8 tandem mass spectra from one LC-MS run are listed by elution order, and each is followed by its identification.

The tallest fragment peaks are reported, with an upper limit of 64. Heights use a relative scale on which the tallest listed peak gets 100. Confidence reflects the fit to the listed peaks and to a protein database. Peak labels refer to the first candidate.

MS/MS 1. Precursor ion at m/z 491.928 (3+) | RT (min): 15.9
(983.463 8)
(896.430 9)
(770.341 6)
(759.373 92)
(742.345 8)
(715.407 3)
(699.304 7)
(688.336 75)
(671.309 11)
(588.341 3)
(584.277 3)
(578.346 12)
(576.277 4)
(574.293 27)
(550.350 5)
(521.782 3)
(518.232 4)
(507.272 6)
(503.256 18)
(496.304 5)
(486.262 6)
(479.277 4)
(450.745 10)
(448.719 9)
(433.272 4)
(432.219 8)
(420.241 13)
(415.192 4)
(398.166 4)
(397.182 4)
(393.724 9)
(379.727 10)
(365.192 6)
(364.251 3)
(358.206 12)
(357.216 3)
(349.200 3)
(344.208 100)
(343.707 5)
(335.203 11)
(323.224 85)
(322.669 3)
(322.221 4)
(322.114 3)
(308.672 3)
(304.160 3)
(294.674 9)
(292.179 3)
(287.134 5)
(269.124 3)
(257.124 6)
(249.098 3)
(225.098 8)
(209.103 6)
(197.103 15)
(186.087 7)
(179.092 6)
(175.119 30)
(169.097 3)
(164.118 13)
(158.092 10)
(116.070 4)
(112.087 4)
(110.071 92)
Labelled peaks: 175.119 -> y1, 304.160 -> y2, 432.219 -> y3, 503.256 -> y4, 574.293 -> y5, 688.336 -> y6, 759.373 -> y7, 896.430 -> y8, 448.719 -> y8++, 983.463 -> y9, 578.346 -> b3, 715.407 -> b4, 358.206 -> b4++, 393.724 -> b5++, 450.745 -> b6++, 486.262 -> b7++, 521.782 -> b8++, 158.092 -> y1-NH3, 287.134 -> y2-NH3, 415.192 -> y3-NH3, 671.309 -> y6-NH3, 742.345 -> y7-NH3, 349.200 -> b4-H2O++, 550.350 -> a3, 186.087 -> internal AN, 197.103 -> internal SH-CO, 209.103 -> internal HA, 225.098 -> internal SH, 257.124 -> internal ANA, 110.071 -> imm(H), 112.087 -> imm(R-NH3)
Peptide: (tmtpro)-VSSHANAAQER
Certainty: confident, 99%
Elemental formula: C54[13C]7H101N19[15N]2O21
Backbone bonds with an ion: 9 of 10
Measured neutral mass: 1472.762 Da
Order not fixed by the main ion series: V1-S2

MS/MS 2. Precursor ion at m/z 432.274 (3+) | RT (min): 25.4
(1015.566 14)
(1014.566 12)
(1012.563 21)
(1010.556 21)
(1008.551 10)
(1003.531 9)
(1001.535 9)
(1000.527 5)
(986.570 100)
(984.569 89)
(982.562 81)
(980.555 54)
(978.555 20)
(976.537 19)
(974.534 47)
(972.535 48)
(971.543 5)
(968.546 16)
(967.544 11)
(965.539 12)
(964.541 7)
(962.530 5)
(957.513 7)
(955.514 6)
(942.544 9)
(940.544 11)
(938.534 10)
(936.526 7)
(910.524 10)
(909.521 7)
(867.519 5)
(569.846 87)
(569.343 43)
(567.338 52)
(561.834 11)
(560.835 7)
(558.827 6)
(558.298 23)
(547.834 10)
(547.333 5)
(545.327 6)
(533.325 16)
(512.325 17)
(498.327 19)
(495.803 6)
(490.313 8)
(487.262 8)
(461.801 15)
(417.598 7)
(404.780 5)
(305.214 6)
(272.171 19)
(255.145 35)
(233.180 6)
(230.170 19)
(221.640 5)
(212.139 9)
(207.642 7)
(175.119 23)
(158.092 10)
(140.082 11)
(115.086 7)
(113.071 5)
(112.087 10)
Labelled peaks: 175.119 -> y1, 272.171 -> y2, 487.262 -> y5, 558.298 -> y6, 404.780 -> b2++, 461.801 -> b4++, 512.325 -> b5++, 158.092 -> y1-NH3, 255.145 -> y2-NH3, 112.087 -> imm(R-NH3), 305.214 -> intact tag
Peptide: (tmtpro)-K(tmtpro)AGGTPR
Certainty: fairly confident, 90%
Elemental formula: C44[13C]14H101N13[15N]4O15
Backbone bonds with an ion: 5 of 6
Measured neutral mass: 1293.800 Da
Order not fixed by the main ion series: none

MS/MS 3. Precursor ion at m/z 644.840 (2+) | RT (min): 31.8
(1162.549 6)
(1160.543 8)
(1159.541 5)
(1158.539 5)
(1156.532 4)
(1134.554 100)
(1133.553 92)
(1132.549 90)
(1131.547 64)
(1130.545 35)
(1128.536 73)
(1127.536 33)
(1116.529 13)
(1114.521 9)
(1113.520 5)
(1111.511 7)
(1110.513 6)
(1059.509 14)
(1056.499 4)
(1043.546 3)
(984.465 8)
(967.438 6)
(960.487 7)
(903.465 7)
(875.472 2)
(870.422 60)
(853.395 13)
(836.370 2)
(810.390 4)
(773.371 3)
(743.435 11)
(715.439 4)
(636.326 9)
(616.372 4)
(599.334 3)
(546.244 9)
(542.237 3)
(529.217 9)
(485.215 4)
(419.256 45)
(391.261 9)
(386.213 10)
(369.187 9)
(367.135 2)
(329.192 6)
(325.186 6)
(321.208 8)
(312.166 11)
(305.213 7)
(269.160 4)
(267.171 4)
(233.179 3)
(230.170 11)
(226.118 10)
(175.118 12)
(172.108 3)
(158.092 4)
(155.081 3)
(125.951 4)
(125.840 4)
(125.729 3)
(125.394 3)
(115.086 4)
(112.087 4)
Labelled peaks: 175.118 -> y1, 329.192 -> y3, 386.213 -> y4, 546.244 -> y5, 773.371 -> y7, 870.422 -> y8, 419.256 -> b1, 743.435 -> b4, 903.465 -> b5, 960.487 -> b6, 158.092 -> y1-NH3, 312.166 -> y3-NH3, 369.187 -> y4-NH3, 529.217 -> y5-NH3, 853.395 -> y8-NH3, 391.261 -> a1, 616.372 -> a3, 715.439 -> a4, 875.472 -> a5, 636.326 -> precursor-NH3++, 325.186 -> internal PQV, 485.215 -> internal PQVC(cam), 542.237 -> internal PQVC(cam)G, 112.087 -> imm(R-NH3), 305.213 -> intact tag
Peptide: (tmtpro)-NPQVC(cam)GPGR
Certainty: confident, 99%
Elemental formula: C47[13C]7H90N16[15N]2O16S
Backbone bonds with an ion: 6 of 8
Measured neutral mass: 1287.665 Da
Order not fixed by the main ion series: Q3-V4, P7-G8

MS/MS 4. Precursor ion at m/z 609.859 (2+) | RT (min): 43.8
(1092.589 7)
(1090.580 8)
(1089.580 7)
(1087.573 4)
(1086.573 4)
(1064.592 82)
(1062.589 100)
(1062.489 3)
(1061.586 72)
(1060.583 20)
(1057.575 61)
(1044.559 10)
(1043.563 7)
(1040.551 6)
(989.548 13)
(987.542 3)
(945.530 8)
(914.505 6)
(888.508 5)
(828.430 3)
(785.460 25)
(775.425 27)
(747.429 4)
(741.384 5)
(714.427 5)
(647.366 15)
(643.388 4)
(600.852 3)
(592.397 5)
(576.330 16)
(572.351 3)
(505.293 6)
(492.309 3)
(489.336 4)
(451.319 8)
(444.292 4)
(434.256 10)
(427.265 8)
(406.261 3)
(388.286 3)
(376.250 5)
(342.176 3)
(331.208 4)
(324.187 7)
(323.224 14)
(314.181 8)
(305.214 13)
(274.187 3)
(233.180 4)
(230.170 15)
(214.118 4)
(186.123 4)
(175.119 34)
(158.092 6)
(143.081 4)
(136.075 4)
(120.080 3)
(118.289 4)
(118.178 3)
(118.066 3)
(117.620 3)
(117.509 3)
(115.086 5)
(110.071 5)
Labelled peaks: 175.119 -> y1, 274.187 -> y2, 331.208 -> y3, 444.292 -> y4, 572.351 -> y5, 643.388 -> y6, 714.427 -> y7, 785.460 -> y8, 434.256 -> b1, 505.293 -> b2, 576.330 -> b3, 647.366 -> b4, 775.425 -> b5, 888.508 -> b6, 945.530 -> b7, 158.092 -> y1-NH3, 314.181 -> y3-NH3, 427.265 -> y4-NH3, 406.261 -> a1, 747.429 -> a5, 600.852 -> precursor-H2O++, 214.118 -> internal AAA, 342.176 -> internal AAAQ, 305.214 -> intact tag
Peptide: (tmtpro)-EAAAQIGVR
Certainty: confident, 99%
Elemental formula: C46[13C]7H92N14[15N]2O16
Backbone bonds with an ion: 8 of 8
Measured neutral mass: 1217.703 Da
Order not fixed by the main ion series: none

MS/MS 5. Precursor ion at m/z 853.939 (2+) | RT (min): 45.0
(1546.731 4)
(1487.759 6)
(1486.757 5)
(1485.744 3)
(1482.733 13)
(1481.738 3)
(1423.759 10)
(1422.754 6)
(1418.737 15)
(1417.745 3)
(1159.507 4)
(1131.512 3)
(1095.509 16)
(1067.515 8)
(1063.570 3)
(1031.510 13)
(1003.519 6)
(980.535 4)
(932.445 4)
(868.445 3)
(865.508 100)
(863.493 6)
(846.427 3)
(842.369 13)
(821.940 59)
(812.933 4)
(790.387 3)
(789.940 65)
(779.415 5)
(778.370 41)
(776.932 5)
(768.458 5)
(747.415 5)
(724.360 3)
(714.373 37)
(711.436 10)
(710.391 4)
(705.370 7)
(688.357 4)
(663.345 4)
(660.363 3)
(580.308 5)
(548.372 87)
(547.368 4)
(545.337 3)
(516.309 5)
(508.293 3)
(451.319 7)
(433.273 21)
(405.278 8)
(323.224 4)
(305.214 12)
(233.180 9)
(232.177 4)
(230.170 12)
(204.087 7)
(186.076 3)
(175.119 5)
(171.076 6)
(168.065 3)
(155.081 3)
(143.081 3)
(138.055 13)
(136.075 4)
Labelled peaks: 451.319 -> y1, 548.372 -> y2, 711.436 -> y3, 768.458 -> y4, 865.508 -> y5, 980.535 -> y6, 433.273 -> b1, 580.308 -> b2, 842.369 -> b4, 1159.507 -> b7, 1063.570 -> y7-CH4SO, 516.309 -> b2-CH4SO, 663.345 -> b3-CH4SO, 778.370 -> b4-CH4SO, 932.445 -> b6-CH4SO, 1095.509 -> b7-CH4SO, 405.278 -> a1, 1131.512 -> a7, 821.940 -> precursor-CH4SO++, 136.075 -> imm(Y), 305.214 -> intact tag
Peptide: (tmtpro)-QM(ox)M(ox)DPGYPK(tmtpro)
Certainty: confident, 99%
Elemental formula: C62[13C]14H121N13[15N]4O22S2
Backbone bonds with an ion: 8 of 8
Measured neutral mass: 1705.863 Da
Order not fixed by the main ion series: none

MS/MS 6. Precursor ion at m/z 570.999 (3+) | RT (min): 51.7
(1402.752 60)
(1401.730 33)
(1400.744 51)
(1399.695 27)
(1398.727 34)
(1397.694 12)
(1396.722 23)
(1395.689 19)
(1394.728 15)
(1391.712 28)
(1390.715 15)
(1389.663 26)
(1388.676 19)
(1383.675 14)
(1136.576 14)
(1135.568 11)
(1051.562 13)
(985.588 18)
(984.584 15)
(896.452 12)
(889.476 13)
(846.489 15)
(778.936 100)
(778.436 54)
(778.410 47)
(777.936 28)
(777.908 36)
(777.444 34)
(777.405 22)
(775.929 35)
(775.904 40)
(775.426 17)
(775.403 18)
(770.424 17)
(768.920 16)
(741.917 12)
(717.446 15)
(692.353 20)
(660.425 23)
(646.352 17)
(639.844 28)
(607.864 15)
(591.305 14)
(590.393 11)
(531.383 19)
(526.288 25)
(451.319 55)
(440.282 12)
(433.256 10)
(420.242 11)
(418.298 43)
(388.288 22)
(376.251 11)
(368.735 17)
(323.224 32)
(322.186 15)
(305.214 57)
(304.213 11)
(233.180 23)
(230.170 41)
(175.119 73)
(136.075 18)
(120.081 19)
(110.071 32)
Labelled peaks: 175.119 -> y1, 304.213 -> y2++, 368.735 -> y3++, 433.256 -> y4++, 418.298 -> b1, 531.383 -> b2, 717.446 -> b4, 846.489 -> b5, 590.393 -> y2-NH3, 305.214 -> intact tag
Peptide: (tmtpro)-LIDAEEEK(tmtpro)R
Certainty: fairly confident, 90%
Elemental formula: C62[13C]14H129N15[15N]4O24
Backbone bonds with an ion: 7 of 8
Measured neutral mass: 1709.975 Da
Order not fixed by the main ion series: D3-A4

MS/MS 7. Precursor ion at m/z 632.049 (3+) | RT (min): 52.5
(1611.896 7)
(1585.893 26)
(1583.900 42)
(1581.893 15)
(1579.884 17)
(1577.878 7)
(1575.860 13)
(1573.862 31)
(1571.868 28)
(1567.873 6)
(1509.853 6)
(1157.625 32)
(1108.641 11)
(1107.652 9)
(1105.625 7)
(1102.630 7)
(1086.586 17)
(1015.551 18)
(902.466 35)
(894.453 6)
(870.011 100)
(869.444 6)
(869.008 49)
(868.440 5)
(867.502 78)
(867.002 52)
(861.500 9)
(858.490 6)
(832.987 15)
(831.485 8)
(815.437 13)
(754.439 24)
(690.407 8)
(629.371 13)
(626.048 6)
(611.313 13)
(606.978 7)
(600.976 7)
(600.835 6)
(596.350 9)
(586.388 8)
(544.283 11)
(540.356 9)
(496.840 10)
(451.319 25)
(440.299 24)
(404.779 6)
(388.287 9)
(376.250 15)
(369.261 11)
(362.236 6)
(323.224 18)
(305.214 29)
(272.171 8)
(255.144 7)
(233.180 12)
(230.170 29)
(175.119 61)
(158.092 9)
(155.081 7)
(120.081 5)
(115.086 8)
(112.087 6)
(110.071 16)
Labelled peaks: 175.119 -> y1, 629.371 -> y6, 815.437 -> y8, 902.466 -> y9, 1015.551 -> y10, 1086.586 -> y11, 1157.625 -> y12, 369.261 -> b1++, 404.779 -> b2++, 440.299 -> b3++, 496.840 -> b4++, 540.356 -> b5++, 690.407 -> b8++, 754.439 -> b10++, 158.092 -> y1-NH3, 626.048 -> precursor-H2O+++, 112.087 -> imm(R-NH3), 305.214 -> intact tag
Peptide: (tmtpro)-K(tmtpro)AAISGENAGLVR
Certainty: confident, 99%
Elemental formula: C70[13C]14H146N20[15N]4O24
Backbone bonds with an ion: 9 of 12
Measured neutral mass: 1893.125 Da
Order not fixed by the main ion series: G6-E7, A9-G10, L11-V12

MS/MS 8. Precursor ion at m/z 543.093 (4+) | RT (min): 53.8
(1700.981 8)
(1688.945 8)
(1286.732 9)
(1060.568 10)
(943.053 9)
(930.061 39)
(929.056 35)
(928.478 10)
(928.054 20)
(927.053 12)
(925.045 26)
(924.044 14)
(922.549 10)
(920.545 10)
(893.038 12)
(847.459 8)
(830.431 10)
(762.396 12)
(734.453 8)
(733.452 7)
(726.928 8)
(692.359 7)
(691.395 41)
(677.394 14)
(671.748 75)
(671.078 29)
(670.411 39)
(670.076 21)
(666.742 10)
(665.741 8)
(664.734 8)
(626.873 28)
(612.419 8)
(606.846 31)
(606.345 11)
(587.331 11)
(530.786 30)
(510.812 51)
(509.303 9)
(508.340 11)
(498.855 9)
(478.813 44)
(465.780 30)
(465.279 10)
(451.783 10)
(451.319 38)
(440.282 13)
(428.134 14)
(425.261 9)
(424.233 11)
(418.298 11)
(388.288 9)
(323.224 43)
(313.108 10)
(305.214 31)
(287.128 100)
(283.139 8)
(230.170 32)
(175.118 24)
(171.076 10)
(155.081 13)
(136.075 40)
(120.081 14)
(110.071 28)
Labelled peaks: 451.319 -> y1, 498.855 -> y3++, 612.419 -> y5++, 847.459 -> b4, 424.233 -> b4++, 1060.568 -> b6, 530.786 -> b6++, 587.331 -> b7++, 1286.732 -> b8, 830.431 -> b4-NH3, 305.214 -> intact tag
Peptide: (tmtpro)-REQEVNILK(tmtpro)K(tmtpro)
Certainty: fairly confident, 90%
Elemental formula: C78[13C]21H172N20[15N]6O26
Backbone bonds with an ion: 6 of 9
Measured neutral mass: 2168.343 Da
Order not fixed by the main ion series: R1-E4

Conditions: Origin (species): Homo sapiens. Proteins were proteolysed with trypsin. The fragmentation method was HCD, and the measurements were made on Orbitrap Exploris 480.